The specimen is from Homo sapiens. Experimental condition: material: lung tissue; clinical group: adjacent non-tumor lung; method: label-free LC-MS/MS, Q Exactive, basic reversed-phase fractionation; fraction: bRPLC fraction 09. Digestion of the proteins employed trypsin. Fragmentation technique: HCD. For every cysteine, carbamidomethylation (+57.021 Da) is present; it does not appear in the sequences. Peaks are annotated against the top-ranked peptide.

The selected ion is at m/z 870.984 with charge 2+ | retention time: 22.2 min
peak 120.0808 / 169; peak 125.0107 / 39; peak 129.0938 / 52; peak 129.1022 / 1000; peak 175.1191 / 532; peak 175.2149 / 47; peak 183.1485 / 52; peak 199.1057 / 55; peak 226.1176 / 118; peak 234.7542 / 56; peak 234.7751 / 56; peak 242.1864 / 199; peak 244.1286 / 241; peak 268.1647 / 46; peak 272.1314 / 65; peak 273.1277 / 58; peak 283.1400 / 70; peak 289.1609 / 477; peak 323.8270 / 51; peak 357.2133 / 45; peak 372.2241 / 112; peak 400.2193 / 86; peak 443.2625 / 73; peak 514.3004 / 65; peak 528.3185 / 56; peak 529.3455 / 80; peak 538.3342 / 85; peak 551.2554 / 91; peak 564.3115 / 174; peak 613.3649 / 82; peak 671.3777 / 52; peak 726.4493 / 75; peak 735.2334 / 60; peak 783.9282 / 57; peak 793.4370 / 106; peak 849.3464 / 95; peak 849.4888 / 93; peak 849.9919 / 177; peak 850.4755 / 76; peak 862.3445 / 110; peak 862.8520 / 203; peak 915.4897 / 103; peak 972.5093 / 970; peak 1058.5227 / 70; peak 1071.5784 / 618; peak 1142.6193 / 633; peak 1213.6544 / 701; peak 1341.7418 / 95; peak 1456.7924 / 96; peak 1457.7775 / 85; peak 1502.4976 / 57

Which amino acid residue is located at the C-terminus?
Arginine, written R.

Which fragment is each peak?
175.1191 (y1+) | 529.3455 (y4+) | 915.4897 (y7+) | 972.5093 (y8+) | 1071.5784 (y9+) | 1142.6193 (y10+) | 1213.6544 (y11+) | 1341.7418 (y12+) | 671.3777 (y12++) | 400.2193 (b3+) | 528.3185 (b4+) | 783.9282 (b14++) | 268.1647 (b2-NH3+) | 129.1022 (a1+) | 372.2241 (a3+) | 244.1286 (internal-KD) | 443.2625 (internal-KDKA)

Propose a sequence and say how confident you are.
[Carbamyl]-LKDKAAVGQEEIQLR (0.99)

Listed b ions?
b3, b4 and b14.